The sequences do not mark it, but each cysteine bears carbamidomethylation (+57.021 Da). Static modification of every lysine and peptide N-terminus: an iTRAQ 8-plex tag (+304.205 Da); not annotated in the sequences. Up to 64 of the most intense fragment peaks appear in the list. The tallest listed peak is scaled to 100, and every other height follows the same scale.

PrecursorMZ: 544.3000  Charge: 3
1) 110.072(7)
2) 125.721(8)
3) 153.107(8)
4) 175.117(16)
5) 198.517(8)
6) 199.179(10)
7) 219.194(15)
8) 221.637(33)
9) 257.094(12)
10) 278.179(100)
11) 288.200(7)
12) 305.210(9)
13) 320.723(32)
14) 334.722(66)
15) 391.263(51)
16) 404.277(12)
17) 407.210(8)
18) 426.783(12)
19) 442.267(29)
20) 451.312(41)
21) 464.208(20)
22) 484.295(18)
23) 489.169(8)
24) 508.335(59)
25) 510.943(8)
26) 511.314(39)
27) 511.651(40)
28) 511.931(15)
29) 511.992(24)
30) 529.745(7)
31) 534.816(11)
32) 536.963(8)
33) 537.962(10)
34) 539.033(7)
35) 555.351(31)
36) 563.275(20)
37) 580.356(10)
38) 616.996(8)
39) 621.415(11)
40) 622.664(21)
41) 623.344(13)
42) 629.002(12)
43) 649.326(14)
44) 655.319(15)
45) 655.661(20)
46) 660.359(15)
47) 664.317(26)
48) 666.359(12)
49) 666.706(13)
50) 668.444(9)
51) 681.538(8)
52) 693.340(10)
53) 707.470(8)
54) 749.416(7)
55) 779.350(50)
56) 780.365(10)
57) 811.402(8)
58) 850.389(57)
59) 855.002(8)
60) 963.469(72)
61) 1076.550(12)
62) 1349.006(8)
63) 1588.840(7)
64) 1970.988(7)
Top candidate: HLILADTVSSDR (90%)
Modified residues: only the fixed ones; Molecular formula: C63[13C]7H119N20[15N]O23; Calculated mass: 1629.8993 Da; Precursor mass error: -12.9 ppm; Explained intensity: 51%; Neutral mass: 1629.878 Da; Residues whose order the peaks leave open: S9-D11
Annotation:
1) 110.072(7) Imm-H
2) 125.721(8) n/a
3) 153.107(8) n/a
4) 175.117(16) y1
5) 198.517(8) n/a
6) 199.179(10) n/a
7) 219.194(15) n/a
8) 221.637(33) b1(2+)
9) 257.094(12) n/a
10) 278.179(100) b2(2+)
11) 288.200(7) n/a
12) 305.210(9) intact tag
13) 320.723(32) n/a
14) 334.722(66) b3(2+)
15) 391.263(51) b4(2+)
16) 404.277(12) n/a
17) 407.210(8) n/a
18) 426.783(12) b5(2+)
19) 442.267(29) b1
20) 451.312(41) n/a
21) 464.208(20) y4
22) 484.295(18) b6(2+)
23) 489.169(8) n/a
24) 508.335(59) n/a
25) 510.943(8) n/a
26) 511.314(39) n/a
27) 511.651(40) n/a
28) 511.931(15) n/a
29) 511.992(24) n/a
30) 529.745(7) n/a
31) 534.816(11) b7(2+)
32) 536.963(8) n/a
33) 537.962(10) n/a
34) 539.033(7) n/a
35) 555.351(31) b2
36) 563.275(20) y5
37) 580.356(10) n/a
38) 616.996(8) n/a
39) 621.415(11) n/a
40) 622.664(21) n/a
41) 623.344(13) n/a
42) 629.002(12) n/a
43) 649.326(14) n/a
44) 655.319(15) n/a
45) 655.661(20) n/a
46) 660.359(15) n/a
47) 664.317(26) y6
48) 666.359(12) n/a
49) 666.706(13) n/a
50) 668.444(9) b3
51) 681.538(8) n/a
52) 693.340(10) n/a
53) 707.470(8) n/a
54) 749.416(7) n/a
55) 779.350(50) y7
56) 780.365(10) n/a
57) 811.402(8) n/a
58) 850.389(57) y8
59) 855.002(8) n/a
60) 963.469(72) y9
61) 1076.550(12) y10
62) 1349.006(8) n/a
63) 1588.840(7) n/a
64) 1970.988(7) n/a

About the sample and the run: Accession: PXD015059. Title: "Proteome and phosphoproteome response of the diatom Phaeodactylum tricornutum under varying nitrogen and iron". The origin of the sample is Phaeodactylum tricornutum. The sample: material: cells. Proteins were subjected to digestion with trypsin. The peptides were measured on LTQ Orbitrap Velos.